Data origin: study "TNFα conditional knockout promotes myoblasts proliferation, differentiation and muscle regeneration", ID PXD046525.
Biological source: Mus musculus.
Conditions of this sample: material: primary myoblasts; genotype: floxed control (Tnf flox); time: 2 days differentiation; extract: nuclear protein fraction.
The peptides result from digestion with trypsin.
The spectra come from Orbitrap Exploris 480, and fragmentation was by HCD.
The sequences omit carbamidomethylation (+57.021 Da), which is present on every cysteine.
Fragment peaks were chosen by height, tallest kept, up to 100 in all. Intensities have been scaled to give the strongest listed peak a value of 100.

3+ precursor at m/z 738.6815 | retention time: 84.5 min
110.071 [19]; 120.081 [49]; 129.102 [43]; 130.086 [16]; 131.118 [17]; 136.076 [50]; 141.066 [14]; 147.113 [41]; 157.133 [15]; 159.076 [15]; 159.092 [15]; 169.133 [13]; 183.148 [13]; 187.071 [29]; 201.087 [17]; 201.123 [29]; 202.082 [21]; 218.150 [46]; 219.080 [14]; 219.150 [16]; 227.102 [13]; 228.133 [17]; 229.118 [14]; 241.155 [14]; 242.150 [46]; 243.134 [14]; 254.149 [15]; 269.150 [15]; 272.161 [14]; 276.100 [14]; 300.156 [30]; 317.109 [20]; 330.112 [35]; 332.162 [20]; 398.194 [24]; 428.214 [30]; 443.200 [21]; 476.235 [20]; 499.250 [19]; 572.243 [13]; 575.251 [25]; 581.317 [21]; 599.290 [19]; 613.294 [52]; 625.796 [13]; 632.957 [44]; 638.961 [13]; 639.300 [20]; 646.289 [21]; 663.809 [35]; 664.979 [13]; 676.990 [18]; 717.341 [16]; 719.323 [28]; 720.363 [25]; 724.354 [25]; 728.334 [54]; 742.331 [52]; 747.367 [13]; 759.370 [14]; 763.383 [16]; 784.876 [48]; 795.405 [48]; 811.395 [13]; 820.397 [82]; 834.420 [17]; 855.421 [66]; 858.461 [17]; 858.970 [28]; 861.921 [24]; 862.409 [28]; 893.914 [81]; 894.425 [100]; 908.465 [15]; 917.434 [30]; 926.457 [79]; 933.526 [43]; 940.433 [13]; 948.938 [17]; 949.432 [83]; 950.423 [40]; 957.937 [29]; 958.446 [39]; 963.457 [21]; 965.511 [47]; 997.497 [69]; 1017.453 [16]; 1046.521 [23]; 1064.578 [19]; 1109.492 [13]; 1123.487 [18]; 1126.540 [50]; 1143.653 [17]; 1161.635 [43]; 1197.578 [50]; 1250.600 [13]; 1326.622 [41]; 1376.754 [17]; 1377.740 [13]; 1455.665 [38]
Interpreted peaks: 147.113 = y1 +K, 218.150 = y2 +A, 476.235 = y4 +EE, 613.294 = y5 +H, 742.331 = y6 +E, 855.421 = y7 +L, 926.457 = y8 +A, 997.497 = y9 +A, 499.250 = y9++, 1126.540 = y10 +E, 1197.578 = y11 +A, 599.290 = y11++, 1326.622 = y12 +E, 663.809 = y12++, 1455.665 = y13 +E, 728.334 = y13++, 784.876 = y14++ +L, 820.397 = y15++ +A, 893.914 = y16++ +M[+15.9949], 957.937 = y17++ +Q, 638.961 = y17+++, 187.071 = b2 +AD, 300.156 = b3 +I, 428.214 = b4 +Q, 575.251 = b5 +M[+15.9949], 646.289 = b6 +A, 759.370 = b7 +L, 1017.453 = b9 +EE, 129.102 = y1-H2O, 130.086 = y1-NH3, 201.123 = y2-NH3, 719.323 = y13-H2O++, 811.395 = y15-H2O++, 948.938 = y17-H2O++, 949.432 = y17-NH3++, 159.076 = a2, 272.161 = a3, 201.087 = int(EA), 219.080 = int(M[+15.9949]A), 229.118 = int(DI), 242.150 = int(IQ), 243.134 = int(LE), 276.100 = int(QM[+15.9949]), 332.162 = int(M[+15.9949]AL), 110.071 = H immonium, 639.300 = y17+++ M+1, 958.446 = y17++ M+1
What it could be:
1. ADIQM[+15.9949]ALEEAEAALEHEEAK	very high
Modifications: oxidation on M5 | Molecular formula: C92H148N24O37S | Calculated monoisotopic mass: 2213.0158 Da | Precursor mass error: +3.1 ppm | Explained intensity: 56% | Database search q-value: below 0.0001 | Protein: Myosin-3 (Myh3, P13541)
Apparently also in the isolation window: SNDPVAVAFADMLK (2+, m/z 739.38): 202.082 = b2, 317.109 = b3, 795.405 = y7, 965.511 = y9, 1064.578 = y10, 1161.635 = y11